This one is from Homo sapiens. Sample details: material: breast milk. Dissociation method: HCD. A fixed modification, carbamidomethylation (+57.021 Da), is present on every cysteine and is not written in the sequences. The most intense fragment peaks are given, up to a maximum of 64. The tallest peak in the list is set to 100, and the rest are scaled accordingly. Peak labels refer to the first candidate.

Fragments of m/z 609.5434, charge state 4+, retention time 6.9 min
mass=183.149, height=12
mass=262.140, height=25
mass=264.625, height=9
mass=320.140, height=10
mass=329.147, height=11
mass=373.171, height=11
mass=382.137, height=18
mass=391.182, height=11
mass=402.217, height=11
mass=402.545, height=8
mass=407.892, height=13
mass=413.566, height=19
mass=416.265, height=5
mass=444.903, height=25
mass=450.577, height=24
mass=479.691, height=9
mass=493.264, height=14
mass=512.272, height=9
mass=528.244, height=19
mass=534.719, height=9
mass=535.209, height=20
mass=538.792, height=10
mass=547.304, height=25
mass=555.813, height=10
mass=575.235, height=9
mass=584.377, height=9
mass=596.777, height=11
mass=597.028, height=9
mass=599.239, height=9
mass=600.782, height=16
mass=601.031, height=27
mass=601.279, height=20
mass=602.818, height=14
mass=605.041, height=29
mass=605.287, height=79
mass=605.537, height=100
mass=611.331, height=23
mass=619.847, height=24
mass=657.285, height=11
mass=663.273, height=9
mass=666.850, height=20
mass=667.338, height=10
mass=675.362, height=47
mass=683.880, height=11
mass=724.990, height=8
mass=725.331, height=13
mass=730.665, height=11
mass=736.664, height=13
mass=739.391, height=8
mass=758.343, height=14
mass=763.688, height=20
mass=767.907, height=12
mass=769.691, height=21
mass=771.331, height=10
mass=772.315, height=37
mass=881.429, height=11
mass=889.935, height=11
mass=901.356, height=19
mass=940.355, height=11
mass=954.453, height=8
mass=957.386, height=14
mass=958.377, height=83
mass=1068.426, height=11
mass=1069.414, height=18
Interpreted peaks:
mz,ion
262.140,y2
391.182,y3
528.244,y4
264.625,y4++
657.285,y5
329.147,y5++
772.315,y6
901.356,y7
958.377,y8
479.691,y8++
575.235,y14+++
736.664,y18+++
769.691,y19+++
584.377,b5
547.304,b9++
611.331,b10++
407.892,b10+++
675.362,b11++
450.577,b11+++
739.391,b12++
493.264,b12+++
767.907,b13++
512.272,b13+++
889.935,b15++
954.453,b16++
763.688,b19+++
373.171,y3-H2O
320.140,y5-H2O++
940.355,y8-H2O
1068.426,y9-H2O
1069.414,y9-NH3
534.719,y9-H2O++
535.209,y9-NH3++
599.239,y10-NH3++
663.273,y11-NH3++
416.265,b7-H2O++
538.792,b9-NH3++
602.818,b10-NH3++
666.850,b11-NH3++
881.429,b15-NH3++
605.041,p-H2O++++
605.287,p-NH3++++
382.137,HED internal
605.537,p-NH3++++ isotope
Proposed peptide: KVEKVKHEDQQQGEDEHQ[Deamidated]DK
Estimated probability: 99%
Mods: deamidation on Q18; Chemical formula: C100H159N31O40; Precursor mass error: +3.5 ppm; Share of listed intensity explained: 76%; Backbone bonds with an ion: 15 of 19; From protein: Beta-casein (CSN2, P05814); Measured neutral mass: 2434.144 Da; Residues the ladder does not order: E3-V5, H7-D9